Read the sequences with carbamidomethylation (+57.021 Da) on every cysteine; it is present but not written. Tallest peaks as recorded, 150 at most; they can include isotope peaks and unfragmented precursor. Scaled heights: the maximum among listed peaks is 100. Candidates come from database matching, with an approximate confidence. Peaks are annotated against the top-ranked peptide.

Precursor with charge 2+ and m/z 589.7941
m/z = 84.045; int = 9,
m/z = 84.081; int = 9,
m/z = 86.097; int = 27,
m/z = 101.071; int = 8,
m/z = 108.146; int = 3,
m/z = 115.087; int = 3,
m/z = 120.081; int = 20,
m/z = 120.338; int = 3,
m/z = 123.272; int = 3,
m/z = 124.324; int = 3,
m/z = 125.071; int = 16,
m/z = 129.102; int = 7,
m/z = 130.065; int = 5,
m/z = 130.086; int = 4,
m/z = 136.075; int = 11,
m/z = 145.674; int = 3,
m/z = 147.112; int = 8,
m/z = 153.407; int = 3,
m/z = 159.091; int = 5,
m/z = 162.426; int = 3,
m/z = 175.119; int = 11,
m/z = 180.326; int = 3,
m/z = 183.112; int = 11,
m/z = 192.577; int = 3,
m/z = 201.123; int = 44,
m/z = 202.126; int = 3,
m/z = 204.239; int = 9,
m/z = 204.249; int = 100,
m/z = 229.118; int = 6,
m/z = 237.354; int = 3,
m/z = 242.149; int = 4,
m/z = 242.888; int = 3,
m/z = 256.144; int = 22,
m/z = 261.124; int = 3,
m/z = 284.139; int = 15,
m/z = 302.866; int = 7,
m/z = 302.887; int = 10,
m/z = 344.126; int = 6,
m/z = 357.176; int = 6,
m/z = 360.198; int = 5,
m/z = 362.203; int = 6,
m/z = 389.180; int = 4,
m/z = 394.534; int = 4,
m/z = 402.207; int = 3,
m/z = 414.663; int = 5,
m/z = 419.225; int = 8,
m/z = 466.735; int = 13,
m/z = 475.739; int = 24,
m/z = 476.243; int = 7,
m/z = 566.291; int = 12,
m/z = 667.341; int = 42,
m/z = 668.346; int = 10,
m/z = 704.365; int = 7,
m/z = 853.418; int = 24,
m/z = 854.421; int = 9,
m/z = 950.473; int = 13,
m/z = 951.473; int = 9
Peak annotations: y(1) +K = 147.11, y(4) +GGT = 362.20, y(5) +G = 419.23, y(6) +F = 566.29, y(7) +T = 667.34, y(8) +W = 853.42, y(9) +P = 950.47, y(9)++ = 475.74, b(2) +EV = 229.12, y(1)-H2O = 129.10, y(1)-NH3 = 130.09, y(9)-H2O++ = 466.74, a(2) = 201.12, immonium E-H2O = 84.05, immonium K-NH3 = 84.08, immonium F = 120.08, immonium W = 159.09, a(2) M+1 = 202.13, y(9)++ M+1 = 476.24, y(7) M+1 = 668.35, y(8) M+1 = 854.42, y(9) M+1 = 951.47
Interpretation: EVPWTFGGGTK
Posterior probability: 0.99
Modified residues: none; Formula: C55H79N13O16; Monoisotopic mass: 1177.5768 Da; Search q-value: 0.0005; Observed mass: 1177.574 Da

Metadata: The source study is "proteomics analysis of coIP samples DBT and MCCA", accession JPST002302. The sample material stems from Mus musculus. Sample conditions: genotype: wild type; treatment: IgG control pull-down. Protease for the digest: trypsin. Acquisition details: instrument Q Exactive, fragmentation HCD.